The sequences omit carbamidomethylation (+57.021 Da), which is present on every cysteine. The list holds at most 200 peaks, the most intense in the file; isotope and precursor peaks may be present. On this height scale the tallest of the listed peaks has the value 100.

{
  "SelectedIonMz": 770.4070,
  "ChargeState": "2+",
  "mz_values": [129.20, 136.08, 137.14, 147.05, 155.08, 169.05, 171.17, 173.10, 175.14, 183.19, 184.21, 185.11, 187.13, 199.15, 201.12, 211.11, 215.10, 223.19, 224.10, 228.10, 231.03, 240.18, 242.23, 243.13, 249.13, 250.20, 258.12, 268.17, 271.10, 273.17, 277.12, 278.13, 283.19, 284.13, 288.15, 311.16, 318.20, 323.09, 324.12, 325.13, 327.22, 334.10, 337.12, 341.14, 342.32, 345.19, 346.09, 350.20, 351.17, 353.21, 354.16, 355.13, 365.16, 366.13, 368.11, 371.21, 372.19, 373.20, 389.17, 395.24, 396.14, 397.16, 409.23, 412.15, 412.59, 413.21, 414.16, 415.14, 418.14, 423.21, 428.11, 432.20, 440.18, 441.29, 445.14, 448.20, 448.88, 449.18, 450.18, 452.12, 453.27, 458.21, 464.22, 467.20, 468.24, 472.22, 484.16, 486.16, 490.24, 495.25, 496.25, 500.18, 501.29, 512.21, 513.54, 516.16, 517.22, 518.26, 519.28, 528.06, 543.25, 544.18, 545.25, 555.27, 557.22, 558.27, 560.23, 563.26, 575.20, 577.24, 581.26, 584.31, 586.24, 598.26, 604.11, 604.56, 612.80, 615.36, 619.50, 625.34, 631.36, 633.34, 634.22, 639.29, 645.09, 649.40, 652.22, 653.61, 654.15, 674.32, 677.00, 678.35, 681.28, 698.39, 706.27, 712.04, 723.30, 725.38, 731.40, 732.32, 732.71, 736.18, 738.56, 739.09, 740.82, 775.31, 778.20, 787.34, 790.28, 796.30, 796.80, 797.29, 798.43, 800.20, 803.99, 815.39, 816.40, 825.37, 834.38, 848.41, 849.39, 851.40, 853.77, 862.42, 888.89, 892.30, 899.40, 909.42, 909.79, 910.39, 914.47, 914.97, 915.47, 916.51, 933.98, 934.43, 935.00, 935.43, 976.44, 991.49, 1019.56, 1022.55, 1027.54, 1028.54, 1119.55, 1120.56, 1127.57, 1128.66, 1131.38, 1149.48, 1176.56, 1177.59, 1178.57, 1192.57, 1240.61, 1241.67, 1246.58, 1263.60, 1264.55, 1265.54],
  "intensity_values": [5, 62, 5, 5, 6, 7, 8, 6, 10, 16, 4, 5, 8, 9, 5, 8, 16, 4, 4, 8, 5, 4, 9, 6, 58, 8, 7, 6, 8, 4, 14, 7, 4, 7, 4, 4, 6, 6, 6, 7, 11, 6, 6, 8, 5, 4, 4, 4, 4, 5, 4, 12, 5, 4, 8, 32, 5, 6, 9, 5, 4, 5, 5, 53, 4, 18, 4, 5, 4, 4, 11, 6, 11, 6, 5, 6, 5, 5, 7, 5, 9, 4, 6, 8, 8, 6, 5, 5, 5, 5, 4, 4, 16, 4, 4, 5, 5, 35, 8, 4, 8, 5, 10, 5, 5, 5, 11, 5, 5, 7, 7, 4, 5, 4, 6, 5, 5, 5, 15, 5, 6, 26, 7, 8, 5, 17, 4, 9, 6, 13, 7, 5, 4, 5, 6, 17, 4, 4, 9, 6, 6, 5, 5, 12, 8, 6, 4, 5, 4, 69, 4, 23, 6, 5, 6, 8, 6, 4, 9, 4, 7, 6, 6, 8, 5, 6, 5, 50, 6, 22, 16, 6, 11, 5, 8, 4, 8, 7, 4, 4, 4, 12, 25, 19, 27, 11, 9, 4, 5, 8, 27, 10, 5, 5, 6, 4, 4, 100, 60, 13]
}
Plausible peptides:
1. YISGPILYDETIR 0.99
PTMs: none
Share of listed intensity explained: 31%
Backbone bonds with an ion: 10 of 12
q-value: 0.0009
Protein's organism: Trichodesmium erythraeum
Neutral mass: 1538.799 Da
Peak labels: 175.14: y1, 249.13: a2, 277.12: b2, 288.15: y2, 346.09: b3-H2O, 371.21: y3-H2O, 389.17: y3, 490.24: a5, 518.26: y4 or b5, 560.23: y9++, 631.36: b6, 633.34: y5, 634.22: y5 isotope, 796.30: y6, 909.42: y7, 1022.55: y8, 1119.55: y9, 1120.56: y9 isotope, 1176.56: y10, 1177.59: y10 isotope, 1263.60: y11, 1264.55: y11 isotope

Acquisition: Organism: Trichodesmium erythraeum IMS101. Sample conditions: strain: IMS101. The digesting enzyme was trypsin. Data acquired on Orbitrap Fusion. Expect fragment mass errors of up to 0.5 m/z.